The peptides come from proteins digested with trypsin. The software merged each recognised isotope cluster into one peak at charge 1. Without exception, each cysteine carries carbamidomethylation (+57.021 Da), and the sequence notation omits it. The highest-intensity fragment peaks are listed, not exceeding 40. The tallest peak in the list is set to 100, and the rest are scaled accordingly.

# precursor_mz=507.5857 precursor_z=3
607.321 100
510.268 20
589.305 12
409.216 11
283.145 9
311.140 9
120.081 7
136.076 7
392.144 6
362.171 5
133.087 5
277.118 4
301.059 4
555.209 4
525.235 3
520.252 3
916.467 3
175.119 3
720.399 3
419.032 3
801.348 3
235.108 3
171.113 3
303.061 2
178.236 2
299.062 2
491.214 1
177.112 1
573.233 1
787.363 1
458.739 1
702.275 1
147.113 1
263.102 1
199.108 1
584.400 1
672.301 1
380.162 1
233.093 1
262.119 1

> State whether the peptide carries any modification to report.
No modifications to list.

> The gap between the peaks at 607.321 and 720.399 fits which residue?
The separation is 113.078, consistent with leucine or isoleucine (L/I) at residue mass 113.084.

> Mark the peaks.
ion	m/z
y1	175.12
y3	409.22
y4	510.27
y5	607.32
y6	720.40
b2	311.14
b4	525.24
b5	672.30
b6	801.35
y5-H2O	589.31
a2	283.15
internal PT-CO	171.11
internal PT	199.11
internal SF	235.11
internal DF	263.10
internal FE	277.12
internal FVD	362.17
internal DFE	392.14
internal VDFE	491.21
immonium F	120.08
immonium Y	136.08

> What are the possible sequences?
YFVDFEIPTSFR
Match confidence: 0.99

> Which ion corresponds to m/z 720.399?
m/z 720.399 corresponds to y6, i.e. the last 6 residues (IPTSFR), charge 1+.

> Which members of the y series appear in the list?
y1, y3, y4, y5 and y6.

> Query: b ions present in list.
b2, b4, b5 and b6.